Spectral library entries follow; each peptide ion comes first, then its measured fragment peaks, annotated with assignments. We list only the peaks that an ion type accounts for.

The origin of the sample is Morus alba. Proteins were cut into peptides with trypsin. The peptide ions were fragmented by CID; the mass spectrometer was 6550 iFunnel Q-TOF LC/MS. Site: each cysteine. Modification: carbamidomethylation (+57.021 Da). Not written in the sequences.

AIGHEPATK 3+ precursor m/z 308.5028
70.063;49 [imm. P]
74.059;63 [y1^2]
86.095;474 [imm. L/I]
147.112;35 [y1]
157.132;642 [a2]
185.129;190 [b2]
195.086;114 [internal GH]
208.629;52 [y4^2]
254.627;86 [b5^2]
264.142;52 [y5-18^2]
324.129;125 [internal GHE]
341.672;53 [y6^2]
370.189;1000 [y7^2]
417.725;35 [y8-18^2]
426.729;219 [y8^2]
545.295;34 [y5]
739.368;27 [y7]
Match confidence: 0.85